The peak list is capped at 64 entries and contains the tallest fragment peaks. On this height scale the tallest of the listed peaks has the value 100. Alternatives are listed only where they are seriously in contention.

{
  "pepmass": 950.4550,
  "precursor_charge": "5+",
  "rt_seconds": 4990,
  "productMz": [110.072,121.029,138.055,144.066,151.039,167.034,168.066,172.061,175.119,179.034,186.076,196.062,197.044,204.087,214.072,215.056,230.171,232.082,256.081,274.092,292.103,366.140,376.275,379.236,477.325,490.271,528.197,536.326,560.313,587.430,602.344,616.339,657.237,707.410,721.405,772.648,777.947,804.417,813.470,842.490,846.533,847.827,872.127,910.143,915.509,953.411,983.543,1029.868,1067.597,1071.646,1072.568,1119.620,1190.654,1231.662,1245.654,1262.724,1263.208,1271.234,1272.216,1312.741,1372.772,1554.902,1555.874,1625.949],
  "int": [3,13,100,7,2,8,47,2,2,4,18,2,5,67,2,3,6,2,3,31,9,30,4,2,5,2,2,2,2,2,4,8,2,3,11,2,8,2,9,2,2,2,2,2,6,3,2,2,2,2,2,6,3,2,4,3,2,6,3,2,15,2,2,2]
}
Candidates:
- (tmt)-K(tmt)VC(cam)PQC(cam)PLLAPLN(HexNAc4Hex5NeuAc2)DTK(tmt) as its M+2 isotope, probability 90%
Modified residues: a TMT 6/10/11-plex tag on the N-terminus, a TMT 6/10/11-plex tag on K1, carbamidomethylation on C3, carbamidomethylation on C6, an N-glycan of composition HexNAc4Hex5NeuAc2 on N13 and a TMT 6/10/11-plex tag on K16
Calculated monoisotopic mass: 4745.2152 Da
Bonds covered: 9 of 15
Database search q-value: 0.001
From protein: Alpha-2-HS-glycoprotein (AHSG, A0ABI7YYG7)
Position in protein: 144-159
Observed mass: 4747.239 Da (M+2 peak)
Order not shown by the fragments: V2-C3, P4-Q5, P7-L8, P11-D14
Ion assignments:
138.055  oxonium HexNAc fragment
204.087  oxonium HexNAc
168.066  oxonium HexNAc-2H2O
274.092  oxonium NeuAc-H2O
366.140  oxonium HexHexNAc
186.076  oxonium HexNAc-H2O
1372.772  Y1(2+)
721.405  b8(2+)
813.470  b10(2+)
292.103  oxonium NeuAc
616.339  b6(2+)
777.947  b9(2+)
144.066  oxonium HexNAc fragment
230.171  whole tag
915.509  Y1(3+)
1271.234  Y0(2+)
477.325  y2
376.275  y1
536.326  b5(2+)
1231.662  b6
1625.949  b10
847.827  Y0(3+)
528.197  oxonium Hex2HexNAc
657.237  oxonium HexHexNAcNeuAc
1554.902  b9
1071.646  b5
587.430  b1
846.533  b3

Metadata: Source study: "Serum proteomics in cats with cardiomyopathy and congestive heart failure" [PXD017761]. Taxonomy: Felis catus. Recorded for this sample: material: serum. Cleavage enzyme: trypsin. Instrument used: Q Exactive.